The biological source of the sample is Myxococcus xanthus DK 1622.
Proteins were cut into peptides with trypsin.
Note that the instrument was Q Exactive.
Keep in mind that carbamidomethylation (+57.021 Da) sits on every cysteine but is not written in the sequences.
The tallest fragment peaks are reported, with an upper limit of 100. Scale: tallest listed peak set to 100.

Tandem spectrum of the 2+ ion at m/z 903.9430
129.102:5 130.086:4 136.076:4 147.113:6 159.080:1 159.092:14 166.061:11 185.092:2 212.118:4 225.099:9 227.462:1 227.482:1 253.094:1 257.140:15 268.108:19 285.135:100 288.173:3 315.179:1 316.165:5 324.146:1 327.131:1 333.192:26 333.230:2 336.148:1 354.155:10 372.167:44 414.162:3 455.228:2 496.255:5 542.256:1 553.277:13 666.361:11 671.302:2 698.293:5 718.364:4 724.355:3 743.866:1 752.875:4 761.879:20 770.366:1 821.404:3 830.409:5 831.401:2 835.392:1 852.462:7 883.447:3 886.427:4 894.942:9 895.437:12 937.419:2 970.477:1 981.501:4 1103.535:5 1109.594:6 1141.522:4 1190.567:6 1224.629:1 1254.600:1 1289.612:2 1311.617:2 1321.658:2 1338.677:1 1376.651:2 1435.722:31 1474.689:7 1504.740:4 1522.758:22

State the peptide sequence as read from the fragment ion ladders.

For the precursor at m/z 903.9430 in charge state 2+, the neutral mass is 1805.871 Da.

y series | from C-terminus | start H2O + H+ (19.018):
y1 147.113: +128.095 = K
y2 333.192: +186.079 = W
y3 496.255: +163.063 = Y
y4 553.277: +57.022 = G
y5 666.361: +113.084 = L/I
y7 852.462: +186.101 = a gap consistent with S + V
y8 981.501: +129.039 = E
y9 1109.594: +128.093 = K
y10 1224.629: +115.035 = D
y11 1338.677: +114.048 = N
y12 1435.722: +97.045 = P
y13 1522.758: +87.036 = S
Last y ion to whole peptide (MH+): 284.12 = a gap consistent with F + H

b series, N-terminal residue first, counted from a proton (1.007):
b2 285.135: +284.128 = a gap consistent with F + H
b3 372.167: +87.032 = S
b? 698.293: +326.126 = a gap consistent with Y + Y
b? 1141.522: +443.229 = a stretch that the mass alone does not identify
b? 1254.600: +113.078 = L/I
b? 1474.689: +220.089 = a gap consistent with G + Y
Delta (MH+ - H2O - last b): 314.18 = a gap consistent with K + W

Reading, N- to C-terminus: [284.128 Da]SPNDKE[186.101 Da]LGYWK (unresolved stretches are given as masses). Read L as L or I.

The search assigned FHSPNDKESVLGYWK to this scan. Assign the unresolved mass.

284.128 Da is FH, whose residues add up to 284.127.
186.101 Da is SV, whose residues add up to 186.100.
Calculated mass 1805.874 Da; observed 1805.871 Da.

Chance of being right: 0.99
Matched peaks: 147.113: y1; 333.192: y2; 496.255: y3; 553.277: y4; 666.361: y5; 852.462: y7; 981.501: y8; 1109.594: y9; 1224.629: y10; 1338.677: y11; 1435.722: y12; 718.364: y12^2; 1522.758: y13; 761.879: y13^2; 830.409: y14^2; 285.135: b2; 372.167: b3; 698.293: b6; 1141.522: b10; 1254.600: b11; 1474.689: b13; 129.102: y1-H2O; 130.086: y1-NH3; 315.179: y2-H2O; 316.165: y2-NH3; 1504.740: y13-H2O; 752.875: y13-H2O^2; 821.404: y14-H2O^2; 354.155: b3-H2O; 937.419: b8-H2O; 257.140: a2; 894.942: parent-H2O^2; 895.437: parent-NH3^2; 185.092: internal SP; 225.099: internal HS; 327.131: internal PND; 414.162: internal SPND; 455.228: internal PNDK; 671.302: internal PNDKES; 136.076: imm(Y); 159.092: imm(W)